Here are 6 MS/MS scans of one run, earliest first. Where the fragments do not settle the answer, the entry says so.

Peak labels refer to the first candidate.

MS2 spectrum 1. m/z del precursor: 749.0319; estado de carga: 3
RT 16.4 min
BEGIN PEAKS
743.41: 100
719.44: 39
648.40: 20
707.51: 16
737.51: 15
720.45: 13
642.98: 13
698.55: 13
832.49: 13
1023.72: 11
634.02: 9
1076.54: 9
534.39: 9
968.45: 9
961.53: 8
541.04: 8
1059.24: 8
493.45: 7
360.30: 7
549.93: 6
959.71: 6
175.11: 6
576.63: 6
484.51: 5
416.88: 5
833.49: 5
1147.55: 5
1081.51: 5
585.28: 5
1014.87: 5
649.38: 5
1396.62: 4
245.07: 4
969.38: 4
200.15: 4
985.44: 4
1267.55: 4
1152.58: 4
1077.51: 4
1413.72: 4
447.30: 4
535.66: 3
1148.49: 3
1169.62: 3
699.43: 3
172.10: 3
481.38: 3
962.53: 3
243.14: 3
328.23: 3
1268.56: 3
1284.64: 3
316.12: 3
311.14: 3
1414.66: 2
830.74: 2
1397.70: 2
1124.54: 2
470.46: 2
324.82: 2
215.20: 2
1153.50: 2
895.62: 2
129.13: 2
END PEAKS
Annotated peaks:
175.11: y1
328.23: b3
743.41: p-H2O 3+
959.71: y16 2+
968.45: b8
969.38: b8 isotope
1023.72: y17 2+
Suggested sequence: TPEEIERLTVDEDLSDIDR (prob. 0.45)

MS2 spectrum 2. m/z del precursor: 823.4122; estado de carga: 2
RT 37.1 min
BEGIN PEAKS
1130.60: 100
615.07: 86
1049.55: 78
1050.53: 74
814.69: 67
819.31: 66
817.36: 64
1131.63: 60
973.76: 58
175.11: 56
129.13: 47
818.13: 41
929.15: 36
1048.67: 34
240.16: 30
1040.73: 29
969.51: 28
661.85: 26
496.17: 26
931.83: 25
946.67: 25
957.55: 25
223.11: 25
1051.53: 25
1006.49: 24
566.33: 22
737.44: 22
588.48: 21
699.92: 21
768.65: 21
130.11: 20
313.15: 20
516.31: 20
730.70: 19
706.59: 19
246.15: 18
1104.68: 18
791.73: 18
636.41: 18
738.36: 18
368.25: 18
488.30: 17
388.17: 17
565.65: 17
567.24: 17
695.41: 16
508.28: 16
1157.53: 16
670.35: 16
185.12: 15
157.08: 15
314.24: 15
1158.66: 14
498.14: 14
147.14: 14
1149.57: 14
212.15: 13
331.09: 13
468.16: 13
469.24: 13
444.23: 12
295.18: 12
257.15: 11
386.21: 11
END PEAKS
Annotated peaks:
157.08: y1-H2O
175.11: y1
240.16: b2-NH3
246.15: y2
257.15: b2
488.30: a5
516.31: b5
670.35: b7
695.41: y15 2+
814.69: p-H2O 2+
1130.60: y12
1131.63: y12 isotope
Suggested sequence: KQGTTGPSTDIEGGAAR (prob. 0.80)

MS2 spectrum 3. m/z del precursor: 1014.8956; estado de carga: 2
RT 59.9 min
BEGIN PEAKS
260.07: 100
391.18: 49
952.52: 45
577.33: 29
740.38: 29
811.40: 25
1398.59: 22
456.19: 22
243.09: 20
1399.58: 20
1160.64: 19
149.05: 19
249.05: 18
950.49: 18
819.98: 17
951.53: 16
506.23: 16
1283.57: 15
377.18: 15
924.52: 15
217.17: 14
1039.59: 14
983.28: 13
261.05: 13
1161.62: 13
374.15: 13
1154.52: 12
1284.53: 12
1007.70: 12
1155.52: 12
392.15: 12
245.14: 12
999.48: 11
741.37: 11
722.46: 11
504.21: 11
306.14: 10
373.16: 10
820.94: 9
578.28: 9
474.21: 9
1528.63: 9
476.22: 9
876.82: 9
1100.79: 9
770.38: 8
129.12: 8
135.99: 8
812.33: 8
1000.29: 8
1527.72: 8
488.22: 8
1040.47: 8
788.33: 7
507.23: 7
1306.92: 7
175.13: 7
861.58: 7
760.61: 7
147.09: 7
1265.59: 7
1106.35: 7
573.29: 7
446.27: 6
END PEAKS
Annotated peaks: -
Suggested sequence: unassigned

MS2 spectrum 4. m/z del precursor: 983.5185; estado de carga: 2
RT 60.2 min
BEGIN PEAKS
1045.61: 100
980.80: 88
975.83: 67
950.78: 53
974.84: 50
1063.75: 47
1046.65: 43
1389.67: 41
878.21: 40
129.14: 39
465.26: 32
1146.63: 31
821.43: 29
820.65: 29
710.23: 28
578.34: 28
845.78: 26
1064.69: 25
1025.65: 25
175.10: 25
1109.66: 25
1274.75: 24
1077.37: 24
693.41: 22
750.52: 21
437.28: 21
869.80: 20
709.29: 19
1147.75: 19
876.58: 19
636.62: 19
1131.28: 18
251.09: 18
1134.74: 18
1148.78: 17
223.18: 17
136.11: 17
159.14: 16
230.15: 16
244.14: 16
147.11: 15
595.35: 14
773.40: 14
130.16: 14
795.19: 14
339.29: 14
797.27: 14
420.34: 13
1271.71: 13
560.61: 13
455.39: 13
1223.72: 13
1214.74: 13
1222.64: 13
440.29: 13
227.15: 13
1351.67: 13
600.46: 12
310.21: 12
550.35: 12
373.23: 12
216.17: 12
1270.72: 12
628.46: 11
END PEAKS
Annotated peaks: -
Suggested sequence: none found

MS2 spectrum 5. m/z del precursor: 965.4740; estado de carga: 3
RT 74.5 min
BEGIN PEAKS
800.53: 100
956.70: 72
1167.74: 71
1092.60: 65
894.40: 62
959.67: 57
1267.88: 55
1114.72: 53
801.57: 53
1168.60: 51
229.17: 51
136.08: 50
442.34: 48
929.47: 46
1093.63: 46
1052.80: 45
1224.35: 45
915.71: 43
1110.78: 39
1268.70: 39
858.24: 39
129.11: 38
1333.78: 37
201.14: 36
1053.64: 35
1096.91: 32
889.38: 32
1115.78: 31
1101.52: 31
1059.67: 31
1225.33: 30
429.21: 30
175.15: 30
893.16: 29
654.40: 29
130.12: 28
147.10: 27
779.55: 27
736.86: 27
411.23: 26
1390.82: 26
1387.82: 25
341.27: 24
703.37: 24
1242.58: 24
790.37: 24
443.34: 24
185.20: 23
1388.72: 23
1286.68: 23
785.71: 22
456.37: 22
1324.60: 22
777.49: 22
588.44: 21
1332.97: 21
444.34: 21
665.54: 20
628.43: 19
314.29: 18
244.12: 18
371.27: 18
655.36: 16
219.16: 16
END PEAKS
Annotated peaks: -
Suggested sequence: not identified

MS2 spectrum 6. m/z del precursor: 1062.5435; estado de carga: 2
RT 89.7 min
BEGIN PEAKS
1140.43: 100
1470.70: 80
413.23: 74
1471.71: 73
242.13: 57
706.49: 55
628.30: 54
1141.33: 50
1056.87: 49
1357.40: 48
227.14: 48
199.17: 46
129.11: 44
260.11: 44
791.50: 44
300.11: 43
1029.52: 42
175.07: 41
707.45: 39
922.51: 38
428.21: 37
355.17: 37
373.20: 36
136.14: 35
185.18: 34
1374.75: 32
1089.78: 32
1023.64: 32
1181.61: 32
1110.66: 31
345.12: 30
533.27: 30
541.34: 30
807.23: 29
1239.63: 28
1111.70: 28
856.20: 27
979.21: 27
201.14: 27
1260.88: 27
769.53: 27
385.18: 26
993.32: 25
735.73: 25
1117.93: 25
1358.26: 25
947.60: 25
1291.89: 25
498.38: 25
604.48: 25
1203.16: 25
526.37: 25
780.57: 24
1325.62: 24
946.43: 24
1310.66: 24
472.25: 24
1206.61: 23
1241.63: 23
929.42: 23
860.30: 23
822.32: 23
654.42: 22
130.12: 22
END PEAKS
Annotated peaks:
136.14: immonium Y
175.07: y1
199.17: a2
227.14: b2
385.18: a4
413.23: b4
498.38: a5
526.37: b5
533.27: y4
654.42: b6
735.73: y12 2+
1029.52: y8
1241.63: b11-NH3 or y10-H2O
1470.70: y12
1471.71: y12 isotope
Suggested sequence: LIADLQPNTEYSFVLMNR (prob. 0.85)
Formula: C95H150N24O29S; Theoretical neutral mass: 2123.0721 Da; Explained intensity: 27%; Species: Mus musculus; Order not fixed by the main ion series: A3-D4, P7-E10, Y11-V14, L15-N17

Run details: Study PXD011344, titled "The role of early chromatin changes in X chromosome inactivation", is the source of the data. Source species: Mus musculus. Experimental condition: strain: TX1072 female embryonic stem cell line or derived clone; material: embryonic stem cell nuclear extract; extract: anti-FLAG immunoprecipitation, on-bead digest. The proteins underwent trypsin digestion. Fragmentation: HCD; instrument: Orbitrap Fusion. Low-resolution MS/MS; allow 0.5 m/z on fragment masses.